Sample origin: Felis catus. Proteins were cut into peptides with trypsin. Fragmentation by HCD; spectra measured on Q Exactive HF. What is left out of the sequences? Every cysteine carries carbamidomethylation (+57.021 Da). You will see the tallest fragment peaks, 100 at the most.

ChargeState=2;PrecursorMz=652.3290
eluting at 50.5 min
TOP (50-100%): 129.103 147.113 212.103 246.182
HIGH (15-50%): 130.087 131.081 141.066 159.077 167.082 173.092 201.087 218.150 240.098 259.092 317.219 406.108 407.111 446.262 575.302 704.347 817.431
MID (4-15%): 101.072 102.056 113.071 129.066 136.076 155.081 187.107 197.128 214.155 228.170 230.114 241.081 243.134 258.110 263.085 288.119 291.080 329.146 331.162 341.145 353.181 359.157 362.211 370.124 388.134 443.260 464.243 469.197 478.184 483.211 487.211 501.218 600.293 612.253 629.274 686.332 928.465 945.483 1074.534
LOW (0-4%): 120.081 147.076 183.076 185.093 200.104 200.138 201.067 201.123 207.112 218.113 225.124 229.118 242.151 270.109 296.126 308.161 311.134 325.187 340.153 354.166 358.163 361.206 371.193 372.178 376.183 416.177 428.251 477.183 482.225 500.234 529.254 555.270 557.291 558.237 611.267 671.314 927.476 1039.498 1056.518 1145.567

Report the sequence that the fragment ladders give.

The precursor, m/z 652.3290 with charge state 2+, has neutral mass 1302.643 Da.

The y-ion series, read from the C-terminus, with a start of 19.018 (water plus a proton):
y1 147.113: +128.095 = K
y2 218.150: +71.037 = A
y3 317.219: +99.069 = V
y4 446.262: +129.043 = E
y5 575.302: +129.040 = E
y6 704.347: +129.045 = E
y7 817.431: +113.084 = L/I
y8 945.483: +128.052 = Q
y9 1074.534: +129.051 = E
y10 1145.567: +71.033 = A
Last y ion to whole peptide (MH+): 158.08 = possibly A + S, or G + T (order not shown)

b series, reading in from the N-terminus, initial value a proton (1.007):
b2 159.077: +158.070 = possibly A + S, or G + T (order not shown)
b3 230.114: +71.037 = A
b4 359.157: +129.043 = E
b5 487.211: +128.054 = Q

The steps fix [158.070]AEQLEEEVAK, where a mass stands for residues that they leave open. Read L as L or I.

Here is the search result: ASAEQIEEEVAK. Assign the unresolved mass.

158.070: AS, 158.069 by calculation
Calculated mass 1302.630 Da; observed 1302.643 Da.

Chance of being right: 0.99
Peaks accounted for: y1 at 147.113, y2 at 218.150, y3 at 317.219, y4 at 446.262, y5 at 575.302, y6 at 704.347, y7 at 817.431, y8 at 945.483, y9 at 1074.534, y10 at 1145.567, b2 at 159.077, b3 at 230.114, b4 at 359.157, b5 at 487.211, y1-H2O at 129.103, y1-NH3 at 130.087, y2-H2O at 200.138, y2-NH3 at 201.123, y4-H2O at 428.251, y5-H2O at 557.291, y6-H2O at 686.332, y8-H2O at 927.476, y8-NH3 at 928.465, y8-H2O++ at 464.243, y9-H2O at 1056.518, y9-NH3++ at 529.254, b2-H2O at 141.066, b3-H2O at 212.103, b4-H2O at 341.145, a2 at 131.081, a4 at 331.162, internal-AE-CO at 173.092, internal-AE-H2O at 183.076, internal-AE at 201.087, internal-QI-CO at 214.155, internal-IE-H2O at 225.124, internal-EV at 229.118, internal-EQ-H2O at 240.098, internal-EE-H2O at 241.081, internal-QI at 242.151, internal-IE at 243.134, internal-EQ at 258.110, internal-EE at 259.092, internal-SAE-H2O at 270.109, internal-SAE at 288.119, internal-AEQ-H2O at 311.134, internal-AEQ at 329.146, internal-EEV-H2O at 340.153, internal-EQI-H2O at 353.181, internal-IEE-H2O at 354.166, internal-EEV at 358.163, internal-EEE-H2O at 370.124, internal-EQI at 371.193, internal-IEE at 372.178, internal-EEE at 388.134, internal-SAEQ at 416.177, internal-EQIE at 500.234, internal-IEEE at 501.218, immonium Q at 101.072, immonium E at 102.056